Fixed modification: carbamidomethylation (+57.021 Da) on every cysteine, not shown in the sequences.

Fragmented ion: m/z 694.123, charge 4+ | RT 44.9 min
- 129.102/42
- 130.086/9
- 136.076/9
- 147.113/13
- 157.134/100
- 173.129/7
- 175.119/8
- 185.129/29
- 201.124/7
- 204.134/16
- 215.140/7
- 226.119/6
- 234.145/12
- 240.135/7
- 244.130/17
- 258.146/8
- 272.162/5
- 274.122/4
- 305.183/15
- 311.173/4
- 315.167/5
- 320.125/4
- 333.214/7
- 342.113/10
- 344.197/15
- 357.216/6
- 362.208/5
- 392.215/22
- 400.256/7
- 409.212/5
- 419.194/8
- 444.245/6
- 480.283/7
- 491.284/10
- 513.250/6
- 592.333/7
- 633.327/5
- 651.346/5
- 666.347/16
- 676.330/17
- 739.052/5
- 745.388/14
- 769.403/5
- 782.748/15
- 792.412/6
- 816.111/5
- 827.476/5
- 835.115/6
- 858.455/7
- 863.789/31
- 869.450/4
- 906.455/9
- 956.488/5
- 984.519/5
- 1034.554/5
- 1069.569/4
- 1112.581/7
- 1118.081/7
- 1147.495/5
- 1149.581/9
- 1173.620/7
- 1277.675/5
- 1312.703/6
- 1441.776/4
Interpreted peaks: 129.102: y1-18 | 130.086: y1-17 | 147.113: y1 | 157.134: a2 | 173.129: internal LS-28 | 185.129: b2 | 201.124: internal LS | 204.134: y2 | 240.135: internal LSG-18 | 244.130: internal KD | 258.146: internal LSG | 272.162: b3 | 305.183: y3 | 311.173: b4-18 | 315.167: internal VQS | 357.216: internal LKD | 392.215: y4 | 444.245: internal SLKD | 491.284: y5 | 592.333: y6 | 782.748: y21^3 | 792.412: y8 | 863.789: y24^3 | 906.455: y9 | 1034.554: y10 | 1069.569: b10 | 1149.581: y11 | 1173.620: y21^2 | 1277.675: y12
Putative IDs:
1. ALSGVLEQDRVQSLKDKNEATVSTGK (prob. 99%)
Elemental formula: C116H201N35O43
Matched intensity: 63%
Bonds covered: 15 of 25
From protein: HBS1-like protein (HBS1L, Q9Y450)
Position in protein: 115-140
Organism: Homo sapiens
Measured neutral mass: 2772.463 Da
Order not shown by the fragments: A1-L2, G4-V5, L6-R10, V11-L14, E19-A20

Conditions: The biological material was derived from Homo sapiens. Sample details: clinical group: histologically normal; time: fetal; material: liver; extract: basic reversed-phase peptide fractionation; method: basic reversed-phase fractionation, LTQ Orbitrap Elite; fraction: 05. Proteolysis: trypsin. Peptide fragmentation: HCD.